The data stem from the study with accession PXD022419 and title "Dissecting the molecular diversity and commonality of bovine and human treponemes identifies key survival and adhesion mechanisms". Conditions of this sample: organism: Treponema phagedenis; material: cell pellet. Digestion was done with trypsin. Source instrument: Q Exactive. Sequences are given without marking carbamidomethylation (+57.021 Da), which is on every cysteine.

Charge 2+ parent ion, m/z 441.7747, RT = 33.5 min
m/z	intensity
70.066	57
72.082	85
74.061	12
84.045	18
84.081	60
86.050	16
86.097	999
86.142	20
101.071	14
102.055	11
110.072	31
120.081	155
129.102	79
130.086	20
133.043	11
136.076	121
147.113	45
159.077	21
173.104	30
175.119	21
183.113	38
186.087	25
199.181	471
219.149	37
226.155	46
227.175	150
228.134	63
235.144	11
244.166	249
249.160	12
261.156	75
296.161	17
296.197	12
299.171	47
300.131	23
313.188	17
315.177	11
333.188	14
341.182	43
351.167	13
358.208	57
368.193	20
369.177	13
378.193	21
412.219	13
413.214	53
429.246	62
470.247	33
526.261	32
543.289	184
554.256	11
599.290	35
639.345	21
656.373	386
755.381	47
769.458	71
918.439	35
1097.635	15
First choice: LLLNANPK
Confidence: very high
Close rivals: nothing close
Modified residues: none
Formula: C40H71N11O11
Theoretical neutral mass: 881.5335 Da
Mass error: +1.6 ppm
Bonds covered: 7 of 7
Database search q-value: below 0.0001
From protein: AbgT family transporter (ydaH, A0A0B7GZB1)
Residues: 117-124
Fragment assignments:
86.097: immonium L/I
199.181: a2
656.373: y6
244.166: y2
543.289: y5
227.175: b2
129.102: y1-H2O
769.458: y7
228.134: internal-LN
429.246: y4
84.081: immonium K-NH3
70.066: immonium P
358.208: y3
413.214: internal-LNAN
299.171: internal-LNA
226.155: y2-H2O
147.113: y1
341.182: y3-NH3
526.261: y5-NH3
186.087: internal-NA
300.131: internal-NAN
639.345: y6-NH3
130.086: y1-NH3
412.219: y4-NH3